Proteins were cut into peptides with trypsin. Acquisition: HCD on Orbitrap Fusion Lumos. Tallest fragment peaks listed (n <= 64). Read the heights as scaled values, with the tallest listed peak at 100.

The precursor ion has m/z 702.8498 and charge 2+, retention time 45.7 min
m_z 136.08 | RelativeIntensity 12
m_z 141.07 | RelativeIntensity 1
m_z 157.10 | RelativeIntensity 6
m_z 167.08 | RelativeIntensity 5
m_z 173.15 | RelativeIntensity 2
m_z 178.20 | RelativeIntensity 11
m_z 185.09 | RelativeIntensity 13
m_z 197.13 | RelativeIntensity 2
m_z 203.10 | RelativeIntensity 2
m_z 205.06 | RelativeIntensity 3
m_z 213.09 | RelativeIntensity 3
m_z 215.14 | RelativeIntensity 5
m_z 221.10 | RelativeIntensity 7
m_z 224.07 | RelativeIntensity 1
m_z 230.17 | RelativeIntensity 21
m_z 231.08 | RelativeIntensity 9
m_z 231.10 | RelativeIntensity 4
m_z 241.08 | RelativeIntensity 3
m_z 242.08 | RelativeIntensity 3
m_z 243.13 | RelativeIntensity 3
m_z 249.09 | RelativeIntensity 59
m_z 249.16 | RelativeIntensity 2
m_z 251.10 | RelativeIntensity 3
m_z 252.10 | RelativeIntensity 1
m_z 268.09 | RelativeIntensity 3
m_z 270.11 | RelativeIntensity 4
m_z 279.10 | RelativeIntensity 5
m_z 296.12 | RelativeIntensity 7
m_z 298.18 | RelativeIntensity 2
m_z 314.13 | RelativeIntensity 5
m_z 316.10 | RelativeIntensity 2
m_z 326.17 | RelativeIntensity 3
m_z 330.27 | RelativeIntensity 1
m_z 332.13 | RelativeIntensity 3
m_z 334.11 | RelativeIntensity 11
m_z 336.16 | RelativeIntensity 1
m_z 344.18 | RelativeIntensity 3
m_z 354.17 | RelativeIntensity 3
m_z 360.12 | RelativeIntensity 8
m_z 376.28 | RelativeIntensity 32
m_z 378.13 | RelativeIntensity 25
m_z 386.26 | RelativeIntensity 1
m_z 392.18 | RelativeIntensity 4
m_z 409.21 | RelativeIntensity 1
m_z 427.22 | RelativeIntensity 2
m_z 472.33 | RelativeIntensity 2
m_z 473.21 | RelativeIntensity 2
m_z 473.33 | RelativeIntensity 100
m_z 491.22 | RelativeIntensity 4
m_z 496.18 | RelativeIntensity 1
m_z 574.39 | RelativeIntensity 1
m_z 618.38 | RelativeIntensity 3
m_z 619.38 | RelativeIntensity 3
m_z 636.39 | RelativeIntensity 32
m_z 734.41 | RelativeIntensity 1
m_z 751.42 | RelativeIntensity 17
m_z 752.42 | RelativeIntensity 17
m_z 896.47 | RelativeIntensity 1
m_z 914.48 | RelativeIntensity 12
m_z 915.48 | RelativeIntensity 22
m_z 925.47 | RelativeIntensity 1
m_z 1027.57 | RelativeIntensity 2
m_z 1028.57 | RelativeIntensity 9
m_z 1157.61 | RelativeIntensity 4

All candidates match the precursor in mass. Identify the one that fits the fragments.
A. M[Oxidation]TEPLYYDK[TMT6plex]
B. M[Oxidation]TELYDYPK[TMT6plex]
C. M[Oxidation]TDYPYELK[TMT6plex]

Option B, M[Oxidation]TELYDYPK[TMT6plex]. How many b and y ions match? 4 for A, 9 for B and 2 for C.

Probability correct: 99%
Matched peaks: 136.08 [imm Y]; 185.09 [b2-CH4SO]; 203.10 [internal TE-CO]; 213.09 [internal TE-H2O]; 215.14 [internal EL-CO]; 221.10 [a2]; 230.17 [whole tag]; 231.08 [b2-H2O]; 231.10 [internal TE]; 243.13 [internal EL]; 249.09 [b2]; 251.10 [internal YD-CO]; 279.10 [internal YD]; 314.13 [b3-CH4SO]; 326.17 [internal TEL-H2O]; 344.18 [internal TEL]; 360.12 [b3-H2O]; 376.28 [y1]; 378.13 [b3]; 392.18 [internal LYD]; 427.22 [b4-CH4SO]; 473.21 [b4-H2O]; 473.33 [y2]; 491.22 [b4]; 618.38 [y3-H2O]; 636.39 [y3]; 751.42 [y4]; 896.47 [y5-H2O]; 914.48 [y5]; 1027.57 [y6]